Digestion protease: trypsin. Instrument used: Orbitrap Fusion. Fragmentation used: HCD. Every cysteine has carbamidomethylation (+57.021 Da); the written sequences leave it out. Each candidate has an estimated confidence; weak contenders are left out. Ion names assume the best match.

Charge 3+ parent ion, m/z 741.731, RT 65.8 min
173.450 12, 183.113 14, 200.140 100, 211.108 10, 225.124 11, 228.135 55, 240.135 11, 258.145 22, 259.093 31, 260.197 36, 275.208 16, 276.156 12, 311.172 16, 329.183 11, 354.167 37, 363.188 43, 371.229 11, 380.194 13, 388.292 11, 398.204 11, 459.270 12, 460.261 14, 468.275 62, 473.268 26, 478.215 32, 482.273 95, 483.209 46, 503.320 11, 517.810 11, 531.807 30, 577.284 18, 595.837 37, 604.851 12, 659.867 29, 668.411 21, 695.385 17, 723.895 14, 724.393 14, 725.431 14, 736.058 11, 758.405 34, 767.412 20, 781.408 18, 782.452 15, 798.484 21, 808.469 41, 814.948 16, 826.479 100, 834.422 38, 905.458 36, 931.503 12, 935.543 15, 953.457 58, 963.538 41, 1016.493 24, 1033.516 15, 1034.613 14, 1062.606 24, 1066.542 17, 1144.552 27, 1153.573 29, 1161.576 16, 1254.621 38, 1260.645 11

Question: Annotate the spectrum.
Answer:
internal-VQ-CO	200.140
b(8)	826.479
b(9)++	482.273
internal-VQ	228.135
y(3)	363.188
b(9)	963.538
b(8)-H2O	808.469
y(8)	834.422
b(11)++	595.837
y(9)	905.458
b(15)-H2O++	758.405
y(4)	478.215
b(10)++	531.807
b(12)++	659.867
y(11)-NH3	1144.552
b(9)-H2O++	473.268
b(10)	1062.606
y(10)-NH3	1016.493
y(2)-H2O	258.145
a(8)	798.484
b(6)	668.411
b(15)++	767.412
y(5)	577.284
b(13)++	695.385
b(16)-H2O++	814.948
y(11)	1161.576
a(9)	935.543
y(10)	1033.516
b(7)	725.431
b(14)++ 13C	724.393
a(10)	1034.613
b(14)++	723.895
y(2)	276.156
y(12)	1260.645
internal-AGSL	329.183
parent-NH3+++	736.058

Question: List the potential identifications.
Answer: ALREVVGTHVQQAGSLVDSEK
Chance of being right: 99%

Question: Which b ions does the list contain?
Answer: b6, b7, b8, b9, b10, b11, b12, b13, b14 and b15.

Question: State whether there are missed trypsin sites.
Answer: Missed sites: 1, after R3.

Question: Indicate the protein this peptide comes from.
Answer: Alanine--tRNA ligase (alaS, D5RBP3), residues 565 to 585.

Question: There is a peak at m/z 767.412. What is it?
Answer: Ion: b(15)++. m/z: 767.412. Corresponds to the first 15 residues (ALREVVGTHVQQAGS), charge 2+.